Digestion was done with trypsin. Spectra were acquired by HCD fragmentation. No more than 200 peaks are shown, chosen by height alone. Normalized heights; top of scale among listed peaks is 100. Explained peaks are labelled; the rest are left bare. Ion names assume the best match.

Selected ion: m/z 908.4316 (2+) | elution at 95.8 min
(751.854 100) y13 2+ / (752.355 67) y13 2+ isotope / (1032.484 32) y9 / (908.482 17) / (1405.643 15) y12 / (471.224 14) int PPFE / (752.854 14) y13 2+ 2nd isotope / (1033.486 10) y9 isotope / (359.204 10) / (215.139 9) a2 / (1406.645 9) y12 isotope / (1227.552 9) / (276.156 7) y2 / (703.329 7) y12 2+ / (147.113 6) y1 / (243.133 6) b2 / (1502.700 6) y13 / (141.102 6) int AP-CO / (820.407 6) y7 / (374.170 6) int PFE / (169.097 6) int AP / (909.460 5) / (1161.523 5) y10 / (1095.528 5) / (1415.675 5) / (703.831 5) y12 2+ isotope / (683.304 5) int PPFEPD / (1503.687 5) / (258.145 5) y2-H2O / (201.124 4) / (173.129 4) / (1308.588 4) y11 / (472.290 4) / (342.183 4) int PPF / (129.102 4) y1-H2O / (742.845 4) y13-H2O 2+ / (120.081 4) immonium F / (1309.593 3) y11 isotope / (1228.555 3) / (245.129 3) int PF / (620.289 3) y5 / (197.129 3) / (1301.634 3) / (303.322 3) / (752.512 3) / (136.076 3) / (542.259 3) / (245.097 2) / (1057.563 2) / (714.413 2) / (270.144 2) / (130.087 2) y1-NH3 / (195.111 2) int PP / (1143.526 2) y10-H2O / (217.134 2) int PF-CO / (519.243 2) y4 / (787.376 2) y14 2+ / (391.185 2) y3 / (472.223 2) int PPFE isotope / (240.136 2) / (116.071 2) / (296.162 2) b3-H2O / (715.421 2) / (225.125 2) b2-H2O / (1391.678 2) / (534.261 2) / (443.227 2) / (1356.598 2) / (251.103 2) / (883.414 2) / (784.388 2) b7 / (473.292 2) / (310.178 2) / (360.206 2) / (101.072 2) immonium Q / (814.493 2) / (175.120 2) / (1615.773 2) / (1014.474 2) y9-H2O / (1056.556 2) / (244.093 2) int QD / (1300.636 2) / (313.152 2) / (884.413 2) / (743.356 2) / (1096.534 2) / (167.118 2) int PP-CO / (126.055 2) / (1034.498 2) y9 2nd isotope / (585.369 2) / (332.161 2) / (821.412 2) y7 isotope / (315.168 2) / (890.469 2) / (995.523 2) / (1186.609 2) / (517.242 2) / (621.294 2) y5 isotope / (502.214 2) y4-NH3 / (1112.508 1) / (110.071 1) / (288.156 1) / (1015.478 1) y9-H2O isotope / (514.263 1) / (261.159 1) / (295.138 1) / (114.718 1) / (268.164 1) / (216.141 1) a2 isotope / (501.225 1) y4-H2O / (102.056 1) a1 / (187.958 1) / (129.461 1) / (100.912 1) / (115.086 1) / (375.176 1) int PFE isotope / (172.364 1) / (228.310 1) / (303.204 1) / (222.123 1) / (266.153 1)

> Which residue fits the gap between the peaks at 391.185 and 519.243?
With a residue mass of 128.059, glutamine (Q) matches the gap of 128.058.

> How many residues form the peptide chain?
16 residues.

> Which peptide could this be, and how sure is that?
#1 EIAPPFEPDSLTQDEK - almost certain
Probably co-isolated: SISLNDENEVEILPSR (2+), giving 175.120: y1, 201.124: b2, 288.156: b3, 359.204: y3, 472.290: y4, 585.369: y5, 714.413: y6, 1300.636: y11